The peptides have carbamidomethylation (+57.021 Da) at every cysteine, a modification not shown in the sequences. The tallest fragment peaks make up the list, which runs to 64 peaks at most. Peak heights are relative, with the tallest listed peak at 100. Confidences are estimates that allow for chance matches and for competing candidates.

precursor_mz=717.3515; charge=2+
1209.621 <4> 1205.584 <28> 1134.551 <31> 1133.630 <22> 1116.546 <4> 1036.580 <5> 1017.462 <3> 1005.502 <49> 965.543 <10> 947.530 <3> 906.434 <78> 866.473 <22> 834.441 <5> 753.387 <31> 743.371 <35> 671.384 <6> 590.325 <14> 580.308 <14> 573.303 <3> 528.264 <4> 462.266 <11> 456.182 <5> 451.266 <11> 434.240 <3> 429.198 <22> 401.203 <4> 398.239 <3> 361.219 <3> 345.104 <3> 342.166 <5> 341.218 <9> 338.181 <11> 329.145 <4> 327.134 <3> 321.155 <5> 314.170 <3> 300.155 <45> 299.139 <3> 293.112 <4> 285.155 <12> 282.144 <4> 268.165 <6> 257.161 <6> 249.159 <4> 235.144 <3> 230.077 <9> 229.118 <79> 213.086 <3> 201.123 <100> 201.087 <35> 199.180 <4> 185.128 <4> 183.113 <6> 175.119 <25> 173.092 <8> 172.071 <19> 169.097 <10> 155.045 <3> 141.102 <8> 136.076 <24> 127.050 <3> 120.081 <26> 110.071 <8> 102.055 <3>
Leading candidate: DLAEVYYEIYR
Match confidence: 99%
Modified residues: none
Formula: C67H96N14O21
Theoretical neutral mass: 1432.6874 Da
Precursor mass error: +0.7 ppm
Bonds covered: 9 of 10
Protein match: AAEL008799-PA (AaeL_AAEL008799, A0A1S4FKG3)
Protein positions: 261-271
Taxon: Aedes aegypti
Neutral mass: 1432.688 Da
Explained peaks:
1209.621 <4> [unknown] 1205.584 <28> [y9+] 1134.551 <31> [y8+] 1133.630 <22> [unknown] 1116.546 <4> [unknown] 1036.580 <5> [unknown] 1017.462 <3> [unknown] 1005.502 <49> [y7+] 965.543 <10> [unknown] 947.530 <3> [unknown] 906.434 <78> [y6+] 866.473 <22> [unknown] 834.441 <5> [unknown] 753.387 <31> [unknown] 743.371 <35> [y5+] 671.384 <6> [unknown] 590.325 <14> [unknown] 580.308 <14> [y4+] 573.303 <3> [unknown] 528.264 <4> [b5+] 462.266 <11> [unknown] 456.182 <5> [unknown] 451.266 <11> [y3+] 434.240 <3> [y3-NH3+] 429.198 <22> [b4+] 401.203 <4> [a4+] 398.239 <3> [unknown] 361.219 <3> [unknown] 345.104 <3> [unknown] 342.166 <5> [unknown] 341.218 <9> [unknown] 338.181 <11> [y2+] 329.145 <4> [unknown] 327.134 <3> [internal YY] 321.155 <5> [y2-NH3+] 314.170 <3> [internal LAE] 300.155 <45> [b3+] 299.139 <3> [internal YY-CO] 293.112 <4> [internal YE] 285.155 <12> [unknown] 282.144 <4> [b3-H2O+] 268.165 <6> [unknown] 257.161 <6> [unknown] 249.159 <4> [unknown] 235.144 <3> [unknown] 230.077 <9> [unknown] 229.118 <79> [b2+] 213.086 <3> [unknown] 201.123 <100> [a2+] 201.087 <35> [internal AE] 199.180 <4> [unknown] 185.128 <4> [internal LA] 183.113 <6> [unknown] 175.119 <25> [y1+] 173.092 <8> [internal AE-CO] 172.071 <19> [unknown] 169.097 <10> [unknown] 155.045 <3> [unknown] 141.102 <8> [unknown] 136.076 <24> [Imm-Y] 127.050 <3> [unknown] 120.081 <26> [unknown] 110.071 <8> [unknown] 102.055 <3> [Imm-E]

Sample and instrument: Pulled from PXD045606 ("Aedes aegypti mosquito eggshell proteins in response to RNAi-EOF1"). Material from Aedes aegypti aegypti was analysed. Conditions of this sample: material: eggshell from mature ovarian follicles; extract: 6 M guanidine hydrochloride extraction, gel band; time: 4 days after blood meal. Protein digestion was performed with trypsin. For these measurements the instrument was Q Exactive Plus.